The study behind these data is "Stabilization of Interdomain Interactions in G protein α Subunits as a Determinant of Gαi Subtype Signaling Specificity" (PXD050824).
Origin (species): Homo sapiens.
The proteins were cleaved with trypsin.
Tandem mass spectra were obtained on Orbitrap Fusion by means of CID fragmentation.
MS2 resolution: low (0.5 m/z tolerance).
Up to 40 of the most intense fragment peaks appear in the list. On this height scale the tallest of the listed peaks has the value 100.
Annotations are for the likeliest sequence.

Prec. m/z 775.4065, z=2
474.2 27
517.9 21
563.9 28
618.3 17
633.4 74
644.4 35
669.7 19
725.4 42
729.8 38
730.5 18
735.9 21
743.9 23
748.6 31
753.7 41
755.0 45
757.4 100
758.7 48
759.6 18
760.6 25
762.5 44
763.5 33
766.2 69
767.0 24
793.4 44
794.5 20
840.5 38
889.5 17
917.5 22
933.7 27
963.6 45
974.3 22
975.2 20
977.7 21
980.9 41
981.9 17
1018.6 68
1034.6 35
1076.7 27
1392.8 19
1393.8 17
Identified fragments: b5 (757.4); y3 (633.4); precursor-H2O++ (766.2); y6 (963.6); y4 (793.4); b4 (644.4); b2 (474.2); y7 (1076.7); b6 (917.5); y4 iso1 (794.5); y5-NH3 or a6 (889.5)
Assignment: (tmt)-DELGIC(cam)PC(cam)K(tmt)
How sure: 95%
Modifications: a TMT 6/10/11-plex tag on the N-terminus, carbamidomethylation on C6, carbamidomethylation on C8 and a TMT 6/10/11-plex tag on K9
Chemical formula: C60[13C]8H114N14[15N]2O20S2
Precursor mass error: -4.0 ppm
Matched intensity: 36%
Cleavages seen: 5 of 8
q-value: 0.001
Source protein: RING finger protein 24 (RNF24, Q9Y225)
Protein positions: 89-97
Species: Homo sapiens
Measured neutral mass: 1548.798 Da